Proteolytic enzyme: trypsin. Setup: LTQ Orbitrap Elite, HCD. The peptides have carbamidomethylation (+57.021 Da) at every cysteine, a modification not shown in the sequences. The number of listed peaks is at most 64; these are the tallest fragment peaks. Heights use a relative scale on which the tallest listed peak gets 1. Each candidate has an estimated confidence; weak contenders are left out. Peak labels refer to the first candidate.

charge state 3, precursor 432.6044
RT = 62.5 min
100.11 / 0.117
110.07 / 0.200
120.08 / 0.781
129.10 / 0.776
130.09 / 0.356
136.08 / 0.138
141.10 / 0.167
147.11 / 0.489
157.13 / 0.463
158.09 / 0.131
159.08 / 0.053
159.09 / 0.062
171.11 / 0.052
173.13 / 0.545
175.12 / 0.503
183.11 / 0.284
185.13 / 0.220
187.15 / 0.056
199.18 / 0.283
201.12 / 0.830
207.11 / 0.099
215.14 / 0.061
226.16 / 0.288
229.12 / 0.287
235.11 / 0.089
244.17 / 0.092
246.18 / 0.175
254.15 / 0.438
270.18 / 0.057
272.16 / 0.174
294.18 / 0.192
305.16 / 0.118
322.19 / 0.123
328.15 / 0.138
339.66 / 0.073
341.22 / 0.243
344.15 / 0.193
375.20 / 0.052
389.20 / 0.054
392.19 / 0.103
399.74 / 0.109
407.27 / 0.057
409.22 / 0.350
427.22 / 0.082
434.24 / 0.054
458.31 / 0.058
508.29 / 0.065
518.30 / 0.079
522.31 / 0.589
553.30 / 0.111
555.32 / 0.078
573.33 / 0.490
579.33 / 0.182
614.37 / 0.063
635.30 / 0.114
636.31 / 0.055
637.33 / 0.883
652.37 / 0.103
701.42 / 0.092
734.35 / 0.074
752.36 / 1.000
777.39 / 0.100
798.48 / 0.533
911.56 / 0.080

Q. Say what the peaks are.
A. 129.10 [y1-H2O], 798.48 [y7], 573.33 [y5], 147.11 [y1], 157.13 [a2], 254.15 [b3-H2O], 130.09 [y1-NH3], 185.13 [b2], 246.18 [y2], 272.16 [b3], 328.15 [PTE internal], 553.30 [PKPTE internal], 399.74 [y7++], 652.37 [PKPTEV internal], 701.42 [y6], 244.17 [a3], 427.22 [PTEV internal], 911.56 [y8], 555.32 [y5-H2O]

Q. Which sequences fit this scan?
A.
  LASLLPKPTEVK, very high, 99%
Likely co-fragmented peptide: LDDLSFR/2 at m/z 433.23, with 175.12 [y1], 229.12 [b2], 322.19 [y2], 344.15 [b3], 409.22 [y3], 522.31 [y4], 637.33 [y5], 752.36 [y6]